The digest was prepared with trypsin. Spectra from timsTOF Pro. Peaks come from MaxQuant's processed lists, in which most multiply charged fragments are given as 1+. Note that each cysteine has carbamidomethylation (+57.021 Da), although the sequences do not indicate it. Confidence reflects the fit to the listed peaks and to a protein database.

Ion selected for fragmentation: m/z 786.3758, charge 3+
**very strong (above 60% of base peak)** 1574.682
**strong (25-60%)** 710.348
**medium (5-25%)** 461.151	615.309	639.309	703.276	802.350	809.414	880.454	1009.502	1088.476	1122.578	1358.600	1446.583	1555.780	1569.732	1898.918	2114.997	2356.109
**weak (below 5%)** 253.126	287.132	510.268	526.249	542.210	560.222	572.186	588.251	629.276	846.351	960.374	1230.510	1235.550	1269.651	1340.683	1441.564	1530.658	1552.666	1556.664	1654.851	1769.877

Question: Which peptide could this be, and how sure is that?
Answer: {"LESEEDVSQAFLEAVAEEKPH": "almost certain"}

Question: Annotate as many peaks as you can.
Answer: 253.126 = y2; 461.151 = int. SEED; 510.268 = y4; 588.251 = b5; 639.309 = y5; 703.276 = b6; 710.348 = y6; 802.350 = b7; 809.414 = y7; 880.454 = y8; 1009.502 = y9; 1088.476 = b10; 1122.578 = y10; 1235.550 = b11; 1269.651 = y11; 1340.683 = y12; 1555.780 = y14; 1654.851 = y15; 1769.877 = y16; 1898.918 = y17; 2114.997 = y19

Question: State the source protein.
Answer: Myosin light chain kinase, smooth muscle (MYLK, Q15746), residues 1786 to 1806.